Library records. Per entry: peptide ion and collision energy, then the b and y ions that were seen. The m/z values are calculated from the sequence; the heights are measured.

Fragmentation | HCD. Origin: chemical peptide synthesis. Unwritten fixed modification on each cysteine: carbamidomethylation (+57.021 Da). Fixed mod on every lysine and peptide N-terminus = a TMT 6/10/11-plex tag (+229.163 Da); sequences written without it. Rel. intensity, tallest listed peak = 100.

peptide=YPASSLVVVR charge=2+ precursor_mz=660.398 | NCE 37
175.119 : 40 (y1+)
274.187 : 3 (y2+)
373.256 : 4 (y3+)
393.234 : 50 (b1+)
472.324 : 3 (y4+)
490.286 : 2 (b2+)
561.323 : 3 (b3+)
585.408 : 3 (y5+)
648.355 : 4 (b4+)
672.440 : 3 (y6+)
735.387 : 20 (b5+)
759.472 : 7 (y7+)
830.509 : 10 (y8+)
848.472 : 27 (b6+)
927.562 : 100 (y9+)
947.540 : 20 (b7+)
1046.608 : 9 (b8+)

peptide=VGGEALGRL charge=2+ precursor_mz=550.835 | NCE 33
132.102 : 9 (y1+)
288.203 : 3 (y2+)
329.239 : 55 (b1+)
345.224 : 8 (y3+)
386.260 : 9 (b2+)
443.282 : 6 (b3+)
458.309 : 4 (y4+)
485.288 : 100 (b8++)
529.346 : 54 (y5+)
572.324 : 65 (b4+)
643.361 : 81 (b5+)
658.388 : 4 (y6+)
715.410 : 9 (y7+)
756.445 : 42 (b6+)
772.431 : 75 (y8+)
813.467 : 20 (b7+)

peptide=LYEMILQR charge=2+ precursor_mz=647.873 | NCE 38
175.119 : 100 (y1+)
303.178 : 11 (y2+)
343.254 : 54 (b1+)
416.262 : 9 (y3+)
506.318 : 16 (b2+)
529.346 : 5 (y4+)
635.360 : 48 (b3+)
660.386 : 23 (y5+)
766.401 : 58 (b4+)
789.429 : 9 (y6+)
879.485 : 40 (b5+)
952.492 : 26 (y7+)
992.569 : 14 (b6+)
1120.627 : 7 (b7+)

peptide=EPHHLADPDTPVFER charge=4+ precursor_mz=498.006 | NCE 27
175.119 : 9 (y1+)
226.119 : 1 (y3++)
304.162 : 5 (y2+)
324.179 : 61 (y5++)
343.849 : 3 (b7+++)
359.213 : 8 (b1+)
365.695 : 19 (b4++)
374.703 : 6 (y6++)
414.542 : 6 (b9+++)
422.237 : 14 (b5++)
448.224 : 9 (b10+++)
451.230 : 52 (y3+)
457.756 : 11 (b6++)
515.269 : 100 (b7++)
550.298 : 29 (y4+)
563.796 : 4 (b8++)
593.324 : 14 (b3+)
621.309 : 69 (b9++)
647.351 : 58 (y5+)
671.833 : 18 (b10++)
730.383 : 3 (b4+)
748.399 : 3 (y6+)
843.467 : 2 (b5+)
1029.531 : 3 (b7+)

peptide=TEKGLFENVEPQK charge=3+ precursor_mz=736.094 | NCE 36
301.197 : 9 (y3++)
331.218 : 4 (b1+)
376.276 : 29 (y1+)
409.263 : 4 (b3++)
437.774 : 8 (b4++)
460.260 : 5 (b2+)
494.316 : 20 (b5++)
504.334 : 13 (y2+)
567.850 : 16 (b6++)
601.387 : 100 (y3+)
632.371 : 32 (b7++)
689.393 : 70 (b8++)
738.927 : 21 (b9++)
803.448 : 28 (b10++)
817.518 : 3 (b3+)
829.498 : 10 (y5+)
874.011 : 2 (y11++)
874.540 : 5 (b4+)
916.004 : 1 (b12++)
943.541 : 8 (y6+)
987.624 : 4 (b5+)
1072.584 : 4 (y7+)
1134.692 : 4 (b6+)
1219.652 : 4 (y8+)
1263.735 : 4 (b7+)
1377.778 : 7 (b8+)
1389.758 : 2 (y10+)
1476.846 : 4 (b9+)
1605.889 : 4 (b10+)

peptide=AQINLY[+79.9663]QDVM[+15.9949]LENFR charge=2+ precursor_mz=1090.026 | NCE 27
175.119 : 32 (y1+)
301.207 : 39 (b1+)
322.187 : 24 (y2+)
429.266 : 65 (b2+)
436.230 : 45 (y3+)
542.350 : 71 (b3+)
565.273 : 20 (y4+)
656.393 : 42 (b4+)
678.357 : 25 (y5+)
769.477 : 28 (b5+)
825.392 : 18 (y6+)
924.461 : 91 (y7+)
1012.507 : 24 (b6+)
1140.565 : 22 (b7+)
1167.546 : 28 (y9+)
1255.592 : 100 (b8+)
1354.661 : 23 (b9+)
1410.576 : 18 (y10+)
1523.660 : 16 (y11+)
1614.780 : 17 (b11+)
1637.703 : 24 (y12+)
1750.787 : 12 (y13+)

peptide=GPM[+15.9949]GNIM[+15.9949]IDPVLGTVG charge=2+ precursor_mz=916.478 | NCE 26
175.108 : 4 (y2+)
333.177 : 7 (y4+)
446.261 : 10 (y5+)
642.382 : 13 (y7+)
702.344 : 8 (b5+)
815.428 : 19 (b6+)
962.464 : 15 (b7+)
1075.548 : 46 (b8+)
1190.575 : 100 (b9+)
1386.696 : 26 (b11+)
1499.780 : 12 (b12+)

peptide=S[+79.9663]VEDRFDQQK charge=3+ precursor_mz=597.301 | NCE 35
376.276 : 94 (y1+)
397.169 : 22 (b1+)
504.334 : 39 (y2+)
522.242 : 8 (b6++)
525.798 : 67 (y6++)
579.755 : 63 (b7++)
583.312 : 94 (y7++)
625.280 : 19 (b3+)
632.393 : 100 (y3+)
647.833 : 13 (y8++)
697.367 : 35 (y9++)
740.307 : 11 (b4+)
747.420 : 21 (y4+)
894.488 : 14 (y5+)

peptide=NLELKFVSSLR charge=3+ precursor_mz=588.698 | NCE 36
175.119 : 100 (y1+)
281.171 : 3 (y5++)
288.203 : 4 (y2+)
344.213 : 11 (b1+)
375.235 : 5 (y3+)
462.267 : 9 (y4+)
528.845 : 46 (b5++)
533.335 : 14 (y7++)
561.336 : 24 (y5+)
586.340 : 24 (b3+)
589.877 : 32 (y8++)
602.379 : 38 (b6++)
651.913 : 30 (b7++)
654.398 : 14 (y9++)
695.429 : 35 (b8++)
699.424 : 7 (b4+)
708.404 : 23 (y6+)
710.940 : 23 (y10++)
738.945 : 39 (b9++)
795.487 : 39 (b10++)

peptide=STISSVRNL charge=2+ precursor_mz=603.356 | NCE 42
132.102 : 5 (y1+)
246.145 : 13 (y2+)
317.202 : 43 (b1+)
402.246 : 14 (y3+)
418.250 : 71 (b2+)
480.787 : 61 (b7++)
501.314 : 11 (y4+)
531.334 : 60 (b3+)
537.809 : 28 (b8++)
588.346 : 19 (y5+)
618.366 : 69 (b4+)
675.378 : 39 (y6+)
705.398 : 100 (b5+)
788.462 : 12 (y7+)
804.466 : 28 (b6+)
889.510 : 21 (y8+)

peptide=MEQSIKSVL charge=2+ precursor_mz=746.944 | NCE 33
231.170 : 2 (y2+)
361.211 : 26 (b1+)
490.253 : 27 (b2+)
588.347 : 44 (b6++)
618.312 : 13 (b3+)
631.863 : 63 (b7++)
675.460 : 20 (y4+)
681.397 : 100 (b8++)
705.344 : 14 (b4+)
788.544 : 7 (y5+)
818.428 : 12 (b5+)
875.576 : 12 (y6+)
1003.635 : 12 (y7+)
1132.677 : 12 (y8+)